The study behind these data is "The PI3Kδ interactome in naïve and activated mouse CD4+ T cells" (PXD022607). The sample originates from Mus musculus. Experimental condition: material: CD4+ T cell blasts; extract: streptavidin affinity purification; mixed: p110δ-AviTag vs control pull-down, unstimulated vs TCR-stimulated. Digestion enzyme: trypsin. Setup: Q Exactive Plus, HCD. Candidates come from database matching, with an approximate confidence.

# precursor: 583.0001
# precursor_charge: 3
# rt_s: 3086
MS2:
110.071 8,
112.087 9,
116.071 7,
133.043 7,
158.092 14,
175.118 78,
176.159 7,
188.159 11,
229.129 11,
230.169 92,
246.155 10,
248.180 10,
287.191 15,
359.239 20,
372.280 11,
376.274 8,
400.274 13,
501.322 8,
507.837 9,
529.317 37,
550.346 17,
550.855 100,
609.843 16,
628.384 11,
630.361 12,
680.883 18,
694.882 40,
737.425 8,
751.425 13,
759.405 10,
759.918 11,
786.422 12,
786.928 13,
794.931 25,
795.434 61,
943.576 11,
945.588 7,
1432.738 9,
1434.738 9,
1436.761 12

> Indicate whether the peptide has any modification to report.
Modified: yes (a TMT 6/10/11-plex tag on the N-terminus, a TMT 6/10/11-plex tag on K6 and carbamidomethylation on C7).

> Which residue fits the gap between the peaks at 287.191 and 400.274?
Delta = 113.083; match: leucine or isoleucine (L/I) (residue mass 113.084).

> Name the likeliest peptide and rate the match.
(+229.16)-GLEVNK(+229.16)C(+57.02)EIAR (confidence 99%)

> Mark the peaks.
175.118,y1 +R
246.155,y2 +A
359.239,y3 +I
609.843,y8++
287.191,b1 +(+229.16)-G
400.274,b2 +L
529.317,b3 +E
628.384,b4 +V
550.346,b6++ +NK(+229.16)
630.361,b7++ +C(+57.02)
694.882,b8++ +E
751.425,b9++ +I
158.092,y1-NH3
229.129,y2-NH3
372.280,a2
501.322,a3
112.087,imm(R-NH3)
133.043,imm(C(cam))
230.169,tag ion

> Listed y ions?
y1, y2, y3 and y8.

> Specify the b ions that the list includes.
b1, b2, b3, b4, b6, b7, b8 and b9.

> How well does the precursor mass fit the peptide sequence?
Error in ppm: -4.5 (calculated m/z 583.0027).

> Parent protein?
Coronin-1A (Coro1a, O89053), residues 326 to 336.